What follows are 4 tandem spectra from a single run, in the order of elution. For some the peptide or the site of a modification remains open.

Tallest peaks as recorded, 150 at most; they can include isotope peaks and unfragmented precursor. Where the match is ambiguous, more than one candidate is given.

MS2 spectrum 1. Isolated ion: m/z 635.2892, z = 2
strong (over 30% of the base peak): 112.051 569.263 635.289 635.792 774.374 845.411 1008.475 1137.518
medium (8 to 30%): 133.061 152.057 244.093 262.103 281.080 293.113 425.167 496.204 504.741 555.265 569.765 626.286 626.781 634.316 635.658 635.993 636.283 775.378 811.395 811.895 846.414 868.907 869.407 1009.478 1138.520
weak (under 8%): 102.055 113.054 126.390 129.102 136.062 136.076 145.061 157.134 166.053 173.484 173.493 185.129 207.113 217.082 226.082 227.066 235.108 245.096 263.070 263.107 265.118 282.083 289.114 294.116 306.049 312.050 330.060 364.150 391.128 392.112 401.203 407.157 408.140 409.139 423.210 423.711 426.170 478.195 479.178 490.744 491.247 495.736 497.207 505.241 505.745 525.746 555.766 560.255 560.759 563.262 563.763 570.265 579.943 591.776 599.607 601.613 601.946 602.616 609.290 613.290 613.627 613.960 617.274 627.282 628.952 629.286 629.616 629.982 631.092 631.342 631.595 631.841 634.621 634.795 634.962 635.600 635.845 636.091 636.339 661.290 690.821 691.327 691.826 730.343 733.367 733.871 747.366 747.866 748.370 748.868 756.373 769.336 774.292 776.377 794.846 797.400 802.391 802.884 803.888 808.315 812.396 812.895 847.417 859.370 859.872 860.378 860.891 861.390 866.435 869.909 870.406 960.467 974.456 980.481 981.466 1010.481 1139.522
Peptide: SGGSDRTIAYEN
Confidence: confident, 99%
Backbone bonds with an ion: 9 of 11
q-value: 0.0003
Protein's organism: Homo sapiens
Precursor neutral mass: 1268.564 Da
Order taken from the database: G3-S4, R6-T7
Matched peaks: 102.055: immonium E; 133.061: y1; 136.076: immonium Y; 145.061: b2; 157.134: int IA-CO; 185.129: int IA; 207.113: int AY-CO; 235.108: int AY; 244.093: y2-H2O; 245.096: y2-H2O isotope; 262.103: y2; 263.107: y2 isotope; 265.118: int YE-CO; 289.114: b4; 293.113: int YE; 294.116: int YE isotope; 364.150: int AYE; 407.157: y3-H2O; 408.140: y3-NH3; 423.210: b9++; 423.711: b9++ isotope; 425.167: y3; 426.170: y3 isotope; 478.195: y4-H2O; 479.178: y4-NH3; 495.736: b10-H2O++; 496.204: y4; 497.207: y4 isotope; 504.741: b10++; 505.241: b10++ isotope; 505.745: b10++ 2nd isotope; 525.746: y9-H2O++; 560.255: b11-H2O++; 560.759: b11-H2O++ isotope; 563.262: y10++; 563.763: y10++ isotope; 569.263: b11++; 569.765: b11++ isotope; 570.265: b11++ 2nd isotope; 591.776: y11++; 609.290: y5; 626.286: precursor-H2O++; 626.781: precursor-NH3++; 627.282: precursor-NH3++ isotope; 635.289: precursor++; 635.792: precursor++ isotope; 661.290: b7; 774.374: b8; 775.378: b8 isotope; 776.377: b8 2nd isotope; 845.411: b9; 846.414: b9 isotope; 847.417: b9 2nd isotope; 866.435: y7; 980.481: a10; 981.466: y8; 1008.475: b10; 1009.478: b10 isotope; 1010.481: b10 2nd isotope; 1137.518: b11; 1138.520: b11 isotope; 1139.522: b11 2nd isotope

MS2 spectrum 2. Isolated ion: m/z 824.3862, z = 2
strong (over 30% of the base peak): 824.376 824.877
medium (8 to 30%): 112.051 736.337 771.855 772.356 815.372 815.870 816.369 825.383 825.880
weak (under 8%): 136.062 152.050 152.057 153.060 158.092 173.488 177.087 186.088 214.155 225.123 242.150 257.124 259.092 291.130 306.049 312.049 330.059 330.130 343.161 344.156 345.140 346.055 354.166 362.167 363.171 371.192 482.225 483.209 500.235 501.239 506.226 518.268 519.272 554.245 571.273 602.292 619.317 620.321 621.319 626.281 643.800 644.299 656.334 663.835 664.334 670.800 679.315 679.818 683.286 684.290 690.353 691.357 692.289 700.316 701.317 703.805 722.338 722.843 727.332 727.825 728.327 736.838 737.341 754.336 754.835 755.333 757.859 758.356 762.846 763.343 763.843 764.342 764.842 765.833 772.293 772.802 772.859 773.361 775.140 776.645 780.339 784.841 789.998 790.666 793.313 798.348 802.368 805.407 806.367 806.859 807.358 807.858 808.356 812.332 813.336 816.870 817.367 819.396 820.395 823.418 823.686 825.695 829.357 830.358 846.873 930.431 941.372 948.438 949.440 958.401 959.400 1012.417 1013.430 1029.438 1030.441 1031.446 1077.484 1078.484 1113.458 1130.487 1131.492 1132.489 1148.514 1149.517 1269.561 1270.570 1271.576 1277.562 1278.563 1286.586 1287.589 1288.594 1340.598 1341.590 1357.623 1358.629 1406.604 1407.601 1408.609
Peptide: QLEEAEEEATRANAS
Confidence: fairly confident, 90%
Backbone bonds with an ion: 13 of 14
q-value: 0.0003
Protein's organism: Homo sapiens
Precursor neutral mass: 1646.758 Da
Order taken from the database: Q1-L2
Matched peaks: 158.092: int AN-CO; 177.087: y2; 186.088: int AN; 214.155: a2; 225.123: b2-NH3; 242.150: b2; 257.124: int ANA; 259.092: int EE; 291.130: y3; 330.130: int EEA; 344.156: y4-H2O; 345.140: y4-NH3; 354.166: b3-NH3; 362.167: y4; 363.171: y4 isotope; 371.192: b3; 482.225: b4-H2O; 483.209: b4-NH3; 500.235: b4; 501.239: b4 isotope; 518.268: y5; 519.272: y5 isotope; 554.245: b5-NH3; 571.273: b5; 602.292: y6-NH3; 619.317: y6; 620.321: y6 isotope; 621.319: y6 2nd isotope; 643.800: b11++; 644.299: b11++ isotope; 670.800: b12-NH3++; 679.315: b12++; 679.818: b12++ isotope; 683.286: b6-NH3; 684.290: b6-NH3 isotope; 690.353: y7; 691.357: y7 isotope; 700.316: b6; 701.317: b6 isotope; 703.805: y13++; 727.332: b13-H2O++; 727.825: b13-NH3++; 728.327: b13-NH3++ isotope; 736.337: b13++; 736.838: b13++ isotope; 737.341: b13++ 2nd isotope; 762.846: b14-H2O++; 763.343: b14-NH3++; 763.843: b14-NH3++ isotope; 764.342: b14-NH3++ 2nd isotope; 764.842: b14-NH3++ 3rd isotope; 771.855: b14++; 772.356: b14++ isotope; 772.859: b14++ 2nd isotope; 773.361: b14++ 3rd isotope; 802.368: y8-NH3; 812.332: b7-NH3; 813.336: b7-NH3 isotope; 815.372: precursor-H2O++; 815.870: precursor-NH3++; 816.369: precursor-NH3++ isotope; 816.870: precursor-NH3++ 2nd isotope; 817.367: precursor-NH3++ 3rd isotope; 819.396: y8; 820.395: y8 isotope; 824.376: precursor++; 824.877: precursor++ isotope; 825.383: precursor++ 2nd isotope; 825.880: precursor++ 3rd isotope; 829.357: b7; 830.358: b7 isotope; 930.431: y9-H2O; 941.372: b8-NH3; 948.438: y9; 949.440: y9 isotope; 958.401: b8; 959.400: b8 isotope; 1012.417: b9-NH3; 1029.438: b9; 1030.441: b9 isotope; 1031.446: b9 2nd isotope; 1077.484: y10; 1078.484: y10 isotope; 1113.458: b10-NH3; 1130.487: b10; 1131.492: b10 isotope; 1132.489: b10 2nd isotope; 1148.514: y11; 1149.517: y11 isotope; 1269.561: b11-NH3; 1270.570: b11-NH3 isotope; 1271.576: b11-NH3 2nd isotope; 1277.562: y12; 1278.563: y12 isotope; 1286.586: b11; 1287.589: b11 isotope; 1288.594: b11 2nd isotope; 1340.598: b12-NH3; 1341.590: b12-NH3 isotope; 1357.623: b12; 1358.629: b12 isotope; 1406.604: y13; 1407.601: y13 isotope; 1408.609: y13 2nd isotope

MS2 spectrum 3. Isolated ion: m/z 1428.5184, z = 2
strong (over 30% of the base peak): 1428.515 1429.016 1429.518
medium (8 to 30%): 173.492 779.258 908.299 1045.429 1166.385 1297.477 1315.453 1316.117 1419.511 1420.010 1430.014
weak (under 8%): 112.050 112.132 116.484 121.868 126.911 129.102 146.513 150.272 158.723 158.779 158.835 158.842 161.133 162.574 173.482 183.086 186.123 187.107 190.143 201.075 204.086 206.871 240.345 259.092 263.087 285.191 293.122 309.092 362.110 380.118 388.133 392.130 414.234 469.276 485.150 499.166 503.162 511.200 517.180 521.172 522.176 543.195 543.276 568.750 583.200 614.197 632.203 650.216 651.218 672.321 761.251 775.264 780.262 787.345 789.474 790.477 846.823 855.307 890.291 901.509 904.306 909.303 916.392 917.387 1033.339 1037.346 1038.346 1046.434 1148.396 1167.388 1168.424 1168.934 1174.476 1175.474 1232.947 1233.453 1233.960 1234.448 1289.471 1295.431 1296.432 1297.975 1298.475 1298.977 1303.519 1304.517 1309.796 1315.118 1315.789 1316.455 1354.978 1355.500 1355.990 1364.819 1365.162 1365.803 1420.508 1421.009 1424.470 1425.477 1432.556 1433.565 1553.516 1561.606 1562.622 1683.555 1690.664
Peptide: [Carbamidomethyl]-KVEEEDEEEEEEEEEEEEEEDE
Confidence: leaning, 75%
Other contenders: K[Carbamidomethyl]VEEEDEEEEEEEEEEEEEEDE - doubtful, 15%
Protein's organism: Homo sapiens
Precursor neutral mass: 2855.022 Da
Matched peaks (best match): 186.123: b1; 259.092: int EE; 263.087: y2; 285.191: b2; 388.133: int EEE; 392.130: y3; 414.234: b3; 503.162: y4-H2O; 517.180: int EEEE; 521.172: y4; 522.176: y4 isotope; 543.276: b4; 632.203: y5-H2O; 650.216: y5; 651.218: y5 isotope; 672.321: b5; 761.251: y6-H2O; 779.258: y6; 780.262: y6 isotope; 787.345: b6; 890.291: y7-H2O; 908.299: y7; 909.303: y7 isotope; 916.392: b7; 1037.346: y8; 1038.346: y8 isotope; 1045.429: b8; 1046.434: b8 isotope; 1166.385: y9; 1167.388: y9 isotope; 1168.424: b18++; 1168.934: b18++ isotope; 1174.476: b9; 1175.474: b9 isotope; 1232.947: b19++; 1233.453: b19++ isotope; 1233.960: b19++ 2nd isotope; 1295.431: y10; 1296.432: y10 isotope; 1297.477: b20++; 1297.975: b20++ isotope; 1298.475: b20++ 2nd isotope; 1298.977: b20++ 3rd isotope; 1303.519: b10; 1304.517: b10 isotope; 1354.978: b21++; 1419.511: precursor-H2O++; 1420.010: precursor-H2O++ isotope; 1420.508: precursor-H2O++ 2nd isotope; 1421.009: precursor-H2O++ 3rd isotope; 1424.470: y11; 1425.477: y11 isotope; 1428.515: precursor++; 1429.016: precursor++ isotope; 1429.518: precursor++ 2nd isotope; 1430.014: precursor++ 3rd isotope; 1432.556: b11; 1433.565: b11 isotope; 1553.516: y12; 1561.606: b12; 1562.622: b12 isotope; 1690.664: b13

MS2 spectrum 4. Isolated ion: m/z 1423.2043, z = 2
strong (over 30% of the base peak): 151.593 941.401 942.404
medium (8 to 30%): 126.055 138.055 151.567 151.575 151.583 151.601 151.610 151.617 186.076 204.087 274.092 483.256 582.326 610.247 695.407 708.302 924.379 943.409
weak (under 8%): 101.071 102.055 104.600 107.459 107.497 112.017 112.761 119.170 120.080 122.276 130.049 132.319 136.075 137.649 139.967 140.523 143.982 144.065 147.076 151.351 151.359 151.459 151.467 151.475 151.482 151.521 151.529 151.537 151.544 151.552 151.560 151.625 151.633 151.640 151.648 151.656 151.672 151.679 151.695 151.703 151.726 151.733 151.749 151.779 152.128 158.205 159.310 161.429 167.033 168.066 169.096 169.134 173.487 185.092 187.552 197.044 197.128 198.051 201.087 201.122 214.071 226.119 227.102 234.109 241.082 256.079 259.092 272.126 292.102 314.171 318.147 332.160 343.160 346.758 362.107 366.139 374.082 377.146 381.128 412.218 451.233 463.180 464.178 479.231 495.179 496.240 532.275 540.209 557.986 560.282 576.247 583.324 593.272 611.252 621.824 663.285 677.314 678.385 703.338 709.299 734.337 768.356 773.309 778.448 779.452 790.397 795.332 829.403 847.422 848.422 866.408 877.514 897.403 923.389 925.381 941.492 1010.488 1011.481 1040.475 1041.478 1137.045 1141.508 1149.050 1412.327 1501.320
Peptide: EIAEAYLGYPVTNAVITVPAYFNDSQ
Confidence: fairly confident, 90%
Backbone bonds with an ion: 13 of 25
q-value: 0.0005
Protein's organism: Homo sapiens
Precursor neutral mass: 2844.394 Da
Order taken from the database: E1-A3, E4-Y6, P10-I16, P19-A20, N23-D24
Matched peaks: 101.071: immonium Q; 102.055: a1; 120.080: immonium F; 130.049: y1-NH3; 136.075: immonium Y; 147.076: y1; 234.109: y2; 272.126: int AEA; 314.171: b3; 318.147: int GYP; 332.160: int PAY; 377.146: int FND; 412.218: int PVTN; 463.180: y4; 464.178: int FNDS; 479.231: int PAYF; 483.256: int PVTNA; 496.240: b5-H2O; 540.209: int YFND; 582.326: int PVTNAV; 583.324: int PVTNAV isotope; 593.272: int PAYFN; 610.247: y5; 611.252: y5 isotope; 677.314: b6; 708.302: int PAYFND; 709.299: int PAYFND isotope; 773.309: y6; 790.397: b7; 829.403: b8-H2O; 847.422: b8; 848.422: b8 isotope; 923.389: y8-H2O; 924.379: y8-NH3; 925.381: y8-NH3 isotope; 941.401: y8; 942.404: y8 isotope; 943.409: y8 2nd isotope; 1010.488: b9; 1040.475: y9; 1041.478: y9 isotope; 1141.508: y10

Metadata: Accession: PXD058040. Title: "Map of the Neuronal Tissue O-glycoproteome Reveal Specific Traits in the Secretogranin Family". The biological source of the sample is Homo sapiens. Recorded for this sample: strain: SH-SY5Y; material: conditioned culture medium (secretome); genotype: wild type; medium: serum-free RPMI. The digest was prepared with trypsin. Tandem mass spectra were obtained on Orbitrap Fusion by means of HCD fragmentation.